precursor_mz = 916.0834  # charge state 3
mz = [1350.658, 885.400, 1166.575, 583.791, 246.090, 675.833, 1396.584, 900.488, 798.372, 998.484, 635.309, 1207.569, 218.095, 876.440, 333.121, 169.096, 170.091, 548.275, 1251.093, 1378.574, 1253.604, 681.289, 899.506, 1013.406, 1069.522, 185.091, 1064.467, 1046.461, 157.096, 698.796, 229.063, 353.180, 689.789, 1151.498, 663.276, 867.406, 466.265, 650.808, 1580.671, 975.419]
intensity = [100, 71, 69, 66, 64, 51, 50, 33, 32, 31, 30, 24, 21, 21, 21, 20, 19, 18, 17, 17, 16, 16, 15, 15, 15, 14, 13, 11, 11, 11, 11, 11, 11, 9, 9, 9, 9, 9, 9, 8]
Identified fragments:
157.096: SP-CO internal
169.096: PA internal
185.091: SP internal
218.095: a2
229.063: b2-NH3
246.090: b2
333.121: b3
353.180: APSP internal
466.265: PSPAL internal
548.275: y6
583.791: y12++
635.309: y7
663.276: b14++
675.833: y14++
689.789: b15-H2O++
698.796: b15++
798.372: y8
885.400: y9
998.484: y10
1013.406: b10
1069.522: y11
1166.575: y12
1207.569: y26++
1253.604: y13
1350.658: y14
1378.574: b15-H2O
1396.584: b15
1580.671: b17
Peptide call: NMSPSSGHQSPAGSAPSPALSYSSAGSAR (very likely, 90%)
Mods: none | Error: -4.7 ppm | Explained intensity: 82% | From protein: Tetratricopeptide repeat protein 28 (TTC28, Q96AY4) | Position in protein: 2305-2333

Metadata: This sample is of Homo sapiens origin. Sample details: material: cultured cells; method: SILAC triplex (light, medium, heavy), Q Exactive HCD DDA; mixed cell types: embryonic stem cells, embryonic stem cell-derived MSC, bone marrow-derived MSC; extract: cytosolic protein fraction; fraction: 11. Proteolytic enzyme: trypsin. The peptide ions were fragmented by HCD.